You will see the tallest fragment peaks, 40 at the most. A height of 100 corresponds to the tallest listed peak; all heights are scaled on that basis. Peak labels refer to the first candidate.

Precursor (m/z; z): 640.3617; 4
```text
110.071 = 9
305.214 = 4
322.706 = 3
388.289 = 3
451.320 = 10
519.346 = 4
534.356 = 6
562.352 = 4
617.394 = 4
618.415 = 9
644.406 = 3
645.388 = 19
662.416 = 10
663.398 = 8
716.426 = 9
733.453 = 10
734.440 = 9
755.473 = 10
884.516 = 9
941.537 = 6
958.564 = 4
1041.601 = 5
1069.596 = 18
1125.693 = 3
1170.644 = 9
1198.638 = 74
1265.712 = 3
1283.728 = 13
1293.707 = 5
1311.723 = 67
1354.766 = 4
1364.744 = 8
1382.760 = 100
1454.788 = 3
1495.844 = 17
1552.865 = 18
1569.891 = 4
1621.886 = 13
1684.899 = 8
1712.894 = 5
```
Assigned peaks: 110.071 [imm. H], 305.214 [tag ion], 322.706 [y3-H2O²⁺], 451.320 [y1], 519.346 [b2], 534.356 [y2], 618.415 [b3], 644.406 [y3-H2O], 645.388 [y3-NH3], 662.416 [y3], 716.426 [y4-NH3], 733.453 [y4], 755.473 [b4], 884.516 [b5], 941.537 [b6], 1041.601 [a7], 1069.596 [b7], 1170.644 [a8], 1198.638 [b8], 1283.728 [a9], 1293.707 [b9-H2O], 1311.723 [b9], 1354.766 [a10], 1364.744 [b10-H2O], 1382.760 [b10], 1495.844 [b11], 1552.865 [b12], 1684.899 [a13], 1712.894 [b13]
Peptide candidates: {"[+304.2071]-LTVHEGQELALGC[+57.0215]LAQT[-18.0106]K[+304.2071]": "strong, 90%"}
PTMs: a TMTpro tag on the N-terminus, carbamidomethylation on C13, dehydration on T17 and a TMTpro tag on K18
Chemical formula: C100[13C]14H190N26[15N]4O33S
Calculated mass: 2557.4183 Da
Precursor error: -0.3 ppm
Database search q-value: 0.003
Protein match: Immunoglobulin superfamily member 8 (Igsf8, A0A8I6ANQ3)
Position in protein: 222-239

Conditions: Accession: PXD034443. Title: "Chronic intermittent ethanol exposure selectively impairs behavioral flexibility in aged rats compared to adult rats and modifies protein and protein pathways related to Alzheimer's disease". The sample analysed here came from Rattus norvegicus. Recorded for this sample: material: hippocampus; time: aged (70 weeks old at start); tmt mix: ethanol gavage and water gavage rats; fraction: 6. Protein digestion was performed with trypsin. Measured on Q Exactive HF.